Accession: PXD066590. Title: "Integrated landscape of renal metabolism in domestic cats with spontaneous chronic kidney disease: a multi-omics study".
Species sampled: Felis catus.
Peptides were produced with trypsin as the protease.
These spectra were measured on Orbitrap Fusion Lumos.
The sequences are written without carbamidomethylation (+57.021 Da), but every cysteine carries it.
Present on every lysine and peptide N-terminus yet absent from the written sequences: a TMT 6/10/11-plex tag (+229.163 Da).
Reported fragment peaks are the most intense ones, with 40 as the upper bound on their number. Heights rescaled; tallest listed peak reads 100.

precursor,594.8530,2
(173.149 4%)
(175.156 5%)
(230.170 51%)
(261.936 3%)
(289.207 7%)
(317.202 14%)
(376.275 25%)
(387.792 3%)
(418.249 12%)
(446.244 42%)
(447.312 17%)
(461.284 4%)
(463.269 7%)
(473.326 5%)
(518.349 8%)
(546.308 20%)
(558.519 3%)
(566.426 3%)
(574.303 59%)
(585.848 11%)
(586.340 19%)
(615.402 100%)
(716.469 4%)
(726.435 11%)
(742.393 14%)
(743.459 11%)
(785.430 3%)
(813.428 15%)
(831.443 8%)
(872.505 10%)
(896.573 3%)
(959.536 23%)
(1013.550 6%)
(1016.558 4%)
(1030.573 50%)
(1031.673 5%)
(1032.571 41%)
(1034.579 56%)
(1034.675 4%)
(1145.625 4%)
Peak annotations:
376.275: y1
447.312: y2
518.349: y3
615.402: y4
743.459: y5
872.505: y6
317.202: b1
446.244: b2
574.303: b3
742.393: b5
813.428: b6
726.435: y5-NH3
289.207: a1
418.249: a2
546.308: a3
785.430: a6
585.848: precursor-H2O^2
586.340: precursor-NH3^2
230.170: intact tag
Putative peptide: SEQPAAK
Posterior probability: 0.99
Modifications: only the fixed ones | Molecular formula: C46[13C]8H91N11[15N]2O16 | Theoretical neutral mass: 1187.6916 Da | Bond coverage: 6 of 6 | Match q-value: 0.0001